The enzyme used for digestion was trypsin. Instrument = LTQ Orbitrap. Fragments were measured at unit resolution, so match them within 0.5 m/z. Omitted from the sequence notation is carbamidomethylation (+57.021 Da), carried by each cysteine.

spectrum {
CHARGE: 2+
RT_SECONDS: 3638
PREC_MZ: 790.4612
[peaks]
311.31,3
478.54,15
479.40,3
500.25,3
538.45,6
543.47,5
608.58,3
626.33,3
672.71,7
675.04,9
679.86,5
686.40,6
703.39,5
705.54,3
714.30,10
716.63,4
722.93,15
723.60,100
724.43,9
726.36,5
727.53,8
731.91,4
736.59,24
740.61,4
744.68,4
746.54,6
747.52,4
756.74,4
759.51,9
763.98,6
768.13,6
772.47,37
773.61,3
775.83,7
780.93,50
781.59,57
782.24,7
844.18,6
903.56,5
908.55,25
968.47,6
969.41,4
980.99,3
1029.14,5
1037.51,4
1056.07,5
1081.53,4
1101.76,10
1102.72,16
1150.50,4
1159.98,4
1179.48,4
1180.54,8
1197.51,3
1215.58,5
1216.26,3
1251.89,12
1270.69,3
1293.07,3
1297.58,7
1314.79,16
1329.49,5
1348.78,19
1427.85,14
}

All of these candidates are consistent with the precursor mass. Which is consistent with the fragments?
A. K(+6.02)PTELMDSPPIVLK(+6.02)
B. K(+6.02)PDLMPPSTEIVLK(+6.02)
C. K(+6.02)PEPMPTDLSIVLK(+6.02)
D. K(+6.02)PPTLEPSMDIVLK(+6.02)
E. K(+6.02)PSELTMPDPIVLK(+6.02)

Option D. The number of matched b and y ions is 13 for A, 10 for B, 11 for C, 18 for D and 10 for E.

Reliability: 99%
Ions assigned: 311.31 (b3-H2O), 478.54 (y4), 479.40 (y4 13C), 543.47 (b5), 675.04 (y12^2+), 723.60 (y13^2+), 781.59 (precursor-H2O^2+), 908.55 (y8), 1037.51 (y9), 1102.72 (b10), 1215.58 (b11), 1251.89 (y11), 1314.79 (b12), 1348.78 (y12), 1427.85 (b13)